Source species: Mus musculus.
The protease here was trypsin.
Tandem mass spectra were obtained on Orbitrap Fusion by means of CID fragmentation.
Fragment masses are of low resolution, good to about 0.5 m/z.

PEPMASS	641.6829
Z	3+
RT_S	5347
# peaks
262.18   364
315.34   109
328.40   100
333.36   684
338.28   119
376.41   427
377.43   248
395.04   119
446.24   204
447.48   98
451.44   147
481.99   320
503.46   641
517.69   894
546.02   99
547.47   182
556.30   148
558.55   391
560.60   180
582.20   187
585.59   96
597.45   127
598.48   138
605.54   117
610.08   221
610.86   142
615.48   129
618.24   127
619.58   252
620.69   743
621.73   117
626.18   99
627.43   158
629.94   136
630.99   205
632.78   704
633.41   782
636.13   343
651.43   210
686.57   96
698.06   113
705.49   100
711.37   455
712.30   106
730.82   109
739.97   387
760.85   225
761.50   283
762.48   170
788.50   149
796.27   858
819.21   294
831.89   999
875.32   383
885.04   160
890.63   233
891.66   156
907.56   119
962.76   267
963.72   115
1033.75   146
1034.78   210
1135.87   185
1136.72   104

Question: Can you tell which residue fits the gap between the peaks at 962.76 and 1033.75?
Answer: Observed difference: 70.99. Matching residue: alanine (A). Residue mass: 71.04.

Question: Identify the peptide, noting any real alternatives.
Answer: [TMT6plex]-LNTPPPLAEEEGLASR, firm, 99%

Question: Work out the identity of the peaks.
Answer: {"y2+": 262.18, "y3+": 333.36, "y5+": 503.46, "y7+": 761.50, "y8+": 890.63, "b3+": 558.55, "b7+": 962.76, "b8+": 1033.75, "b8++": 517.69, "b9++": 582.20, "b11++": 711.37, "b13++": 796.27, "b14++": 831.89, "b15++": 875.32, "y6-NH3+": 615.48, "y3-H2O+ or a1+": 315.34, "precursor-H2O+++": 636.13, "y7+ isotope": 762.48, "y8+ isotope": 891.66, "b7+ isotope": 963.72}

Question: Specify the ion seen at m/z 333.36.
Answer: For m/z 333.36, the assignment is y3+: the last 3 residues (ASR), charge 1+.

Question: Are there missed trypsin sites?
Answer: None were missed.